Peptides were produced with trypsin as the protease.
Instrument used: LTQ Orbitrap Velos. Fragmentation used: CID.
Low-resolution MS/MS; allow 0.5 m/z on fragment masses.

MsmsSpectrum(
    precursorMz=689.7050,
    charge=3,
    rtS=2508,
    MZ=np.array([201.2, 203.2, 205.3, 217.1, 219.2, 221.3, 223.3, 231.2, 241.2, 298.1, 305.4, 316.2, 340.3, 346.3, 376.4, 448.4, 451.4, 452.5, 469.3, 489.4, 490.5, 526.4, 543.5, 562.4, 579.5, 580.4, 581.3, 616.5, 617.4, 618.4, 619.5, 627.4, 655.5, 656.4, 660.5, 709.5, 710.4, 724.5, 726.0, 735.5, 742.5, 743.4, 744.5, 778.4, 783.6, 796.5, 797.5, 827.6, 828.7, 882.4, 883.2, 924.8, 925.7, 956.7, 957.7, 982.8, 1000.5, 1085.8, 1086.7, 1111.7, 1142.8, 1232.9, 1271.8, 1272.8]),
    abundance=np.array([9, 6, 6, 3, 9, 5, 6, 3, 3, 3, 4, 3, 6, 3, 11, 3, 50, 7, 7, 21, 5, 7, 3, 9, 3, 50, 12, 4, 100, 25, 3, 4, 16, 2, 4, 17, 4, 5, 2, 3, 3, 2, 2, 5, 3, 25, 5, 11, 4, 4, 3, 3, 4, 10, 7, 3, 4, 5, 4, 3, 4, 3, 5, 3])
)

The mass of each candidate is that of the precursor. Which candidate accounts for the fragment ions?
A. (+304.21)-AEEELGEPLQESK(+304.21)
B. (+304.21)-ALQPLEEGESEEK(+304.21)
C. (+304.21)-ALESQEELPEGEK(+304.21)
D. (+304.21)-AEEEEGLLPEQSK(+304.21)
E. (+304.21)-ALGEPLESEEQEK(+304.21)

B
The b and y ion matches total 3 for A, 16 for B, 6 for C, 3 for D and 4 for E.

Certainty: 0.99
Fragment ions:
- 451.4: y1
- 580.4: y2
- 709.5: y3
- 796.5: y4
- 925.7: y5
- 1111.7: y7
- 726.0: y10 2+
- 376.4: b1
- 489.4: b2
- 617.4: b3
- 827.6: b5
- 956.7: b6
- 1085.8: b7
- 543.5: b7 2+
- 1142.8: b8
- 1271.8: b9
- 744.5: b11 2+
- 562.4: y2-H2O
- 627.4: b9-H2O 2+
- 452.5: y1 iso1
- 490.5: b2 iso1
- 581.3: y2 iso1
- 618.4: b3 iso1
- 710.4: y3 iso1
- 797.5: y4 iso1
- 828.7: b5 iso1
- 957.7: b6 iso1
- 1086.7: b7 iso1
- 1272.8: b9 iso1